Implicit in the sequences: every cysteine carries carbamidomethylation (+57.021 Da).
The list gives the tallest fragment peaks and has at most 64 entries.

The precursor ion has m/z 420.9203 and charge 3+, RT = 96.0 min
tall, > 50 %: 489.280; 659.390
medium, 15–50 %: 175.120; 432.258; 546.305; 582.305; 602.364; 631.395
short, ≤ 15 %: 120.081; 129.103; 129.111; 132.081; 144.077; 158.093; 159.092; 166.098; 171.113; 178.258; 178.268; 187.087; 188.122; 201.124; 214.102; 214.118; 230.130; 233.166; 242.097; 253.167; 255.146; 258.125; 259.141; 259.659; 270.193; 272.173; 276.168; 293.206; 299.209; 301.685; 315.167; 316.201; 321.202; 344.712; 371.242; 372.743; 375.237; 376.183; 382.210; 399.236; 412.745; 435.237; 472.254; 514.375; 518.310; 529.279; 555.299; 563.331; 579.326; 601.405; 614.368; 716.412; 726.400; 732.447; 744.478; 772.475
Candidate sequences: {"LREFILGGVTR": "99%"}
Elemental formula: C57H97N17O15 | Calculated mass: 1259.7350 Da | Bonds covered: 9 of 10 | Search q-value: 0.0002 | Source protein: Universal stress UspA protein (RHE_PD00016, Q8KKU4) | Position in protein: 249-259 | Measured neutral mass: 1259.739 Da
Annotation:
175.12: y1
276.17: y2
375.24: y3
188.12: y3++
432.26: y4
489.28: y5
602.36: y6
301.69: y6++
270.19: b2
399.24: b3
546.31: b4
659.39: b5
772.48: b6
158.09: y1-NH3
259.14: y2-NH3
472.25: y5-NH3
253.17: b2-NH3
382.21: b3-NH3
529.28: b4-NH3
371.24: a3
518.31: a4
631.40: a5
744.48: a6
171.11: internal-LG
201.12: internal-VT
214.12: internal-GGV
315.17: internal-GGVT
120.08: Imm-F

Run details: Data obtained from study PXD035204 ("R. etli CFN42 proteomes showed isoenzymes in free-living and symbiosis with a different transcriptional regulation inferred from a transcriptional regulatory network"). Organism: Rhizobium etli CFN 42. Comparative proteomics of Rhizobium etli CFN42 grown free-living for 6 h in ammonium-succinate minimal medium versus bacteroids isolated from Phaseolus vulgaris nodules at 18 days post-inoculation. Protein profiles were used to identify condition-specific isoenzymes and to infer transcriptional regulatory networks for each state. The sample: strain: CFN42; material: bacteroids from root nodules; setting: symbiosis with Phaseolus vulgaris; time: 18 days post-inoculation. Proteins were subjected to digestion with trypsin. Fragment spectra were generated by HCD and measured on LTQ.